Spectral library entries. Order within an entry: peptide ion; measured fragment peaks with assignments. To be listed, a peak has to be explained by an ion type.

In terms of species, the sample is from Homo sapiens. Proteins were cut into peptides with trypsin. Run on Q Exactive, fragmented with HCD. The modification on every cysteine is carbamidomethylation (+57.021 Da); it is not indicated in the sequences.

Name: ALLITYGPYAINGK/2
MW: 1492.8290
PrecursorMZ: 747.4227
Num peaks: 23
129.103 56 y1-H2O
136.076 47 immonium Y
147.113 16 y1
157.134 46 a2
185.129 100 b2
187.145 9 int. IT-CO
199.181 35 int. LL-CO
204.134 8 y2
215.139 24 int. IT
227.176 16 int. LL
298.213 90 b3
318.178 36 y3
389.182 16 int. GPYA
431.263 18 y4
502.298 9 y5
745.394 8 y7-NH3
762.424 29 y7
802.409 7 y8-NH3
819.439 86 y8
982.508 38 y9
1066.525 7 y10-NH3
1083.547 62 y10
1196.630 18 y11
Estimated probability: 99%

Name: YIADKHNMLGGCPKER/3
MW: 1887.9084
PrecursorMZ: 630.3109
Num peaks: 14
136.076 100 immonium Y
175.119 8 y1
249.161 100 a2
277.155 20 b2
529.311 36 y4
649.811 29 y11 2+
710.365 7 b6-H2O
713.859 19 y12 2+
798.379 8 y14-NH3 2+
803.386 64 y7
806.890 45 y14 2+
916.474 20 y8
1047.502 15 y9
1161.551 22 y10
Estimated probability: 99%

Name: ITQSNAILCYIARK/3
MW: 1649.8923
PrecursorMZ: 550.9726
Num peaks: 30
129.103 12 y1-H2O
136.076 15 immonium Y
187.144 42 a2
197.129 8 b2-H2O
202.082 11 int. SN
215.140 17 b2
230.114 20 int. TQ
273.120 23 int. SNA
299.171 7 int. NAI
303.215 7 y2
374.252 19 y3
386.204 8 int. SNAI
401.179 10 int. QSNA
405.719 9 y6 2+
462.261 9 y7 2+
487.336 19 y4
597.303 9 b6-H2O
615.312 7 b6
650.400 36 y5
654.859 16 y11 2+
709.882 16 y12-H2O 2+
710.380 24 b7-H2O
718.890 11 y12 2+
769.411 12 y13 2+
810.431 76 y6
923.516 100 y7
1036.599 33 y8
1107.639 18 y9
1221.688 14 y10
1308.714 25 y11
Estimated probability: 99%